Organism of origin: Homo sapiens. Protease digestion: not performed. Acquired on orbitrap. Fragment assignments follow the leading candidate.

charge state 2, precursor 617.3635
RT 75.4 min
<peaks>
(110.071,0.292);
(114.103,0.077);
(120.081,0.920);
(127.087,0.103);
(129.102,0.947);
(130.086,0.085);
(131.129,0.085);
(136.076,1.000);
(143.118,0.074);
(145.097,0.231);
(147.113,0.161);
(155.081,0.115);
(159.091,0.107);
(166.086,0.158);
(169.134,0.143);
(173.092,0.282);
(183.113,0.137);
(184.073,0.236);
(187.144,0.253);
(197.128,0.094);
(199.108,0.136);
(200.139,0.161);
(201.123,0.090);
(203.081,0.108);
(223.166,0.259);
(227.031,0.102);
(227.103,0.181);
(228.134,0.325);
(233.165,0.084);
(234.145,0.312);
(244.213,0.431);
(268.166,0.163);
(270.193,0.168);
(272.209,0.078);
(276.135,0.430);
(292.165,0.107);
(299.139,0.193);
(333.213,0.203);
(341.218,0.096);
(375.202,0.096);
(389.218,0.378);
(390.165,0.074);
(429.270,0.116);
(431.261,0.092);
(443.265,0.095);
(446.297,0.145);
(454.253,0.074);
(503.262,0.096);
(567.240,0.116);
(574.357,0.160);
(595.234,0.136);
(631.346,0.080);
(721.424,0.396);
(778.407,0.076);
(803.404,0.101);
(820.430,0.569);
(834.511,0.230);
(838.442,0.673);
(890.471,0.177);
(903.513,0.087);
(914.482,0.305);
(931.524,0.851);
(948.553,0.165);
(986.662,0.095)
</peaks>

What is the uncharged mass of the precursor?
(m/z − 1.00728) × 2 = 1232.712 Da.

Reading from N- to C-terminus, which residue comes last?
K, lysine.

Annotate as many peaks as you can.
129.102 -> y1-H2O | 120.081 -> imm(F) | 931.524 -> y8-NH3 | 721.424 -> y6 | 389.218 -> int LFQ | 234.145 -> y2 | 173.092 -> b2 | 145.097 -> a2 | 834.511 -> y7 | 333.213 -> y3 | 948.553 -> y8 | 268.166 -> b3-H2O | 147.113 -> y1 | 574.357 -> y5 | 446.297 -> y4 | 429.270 -> y4-NH3 | 155.081 -> b2-H2O | 375.202 -> int NLF | 503.262 -> int NLFQ | 341.218 -> int LNL | 130.086 -> y1-NH3

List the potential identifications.
- ATLNLFQIVSK - confident

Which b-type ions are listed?
b2.

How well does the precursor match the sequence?
With a calculated m/z of 617.3637, the error comes to -0.3 ppm.

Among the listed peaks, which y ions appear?
y1, y2, y3, y4, y5, y6, y7 and y8.

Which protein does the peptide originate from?
Coiled-coil domain-containing protein 42 (CCDC42, Q96M95), residues 262 to 272.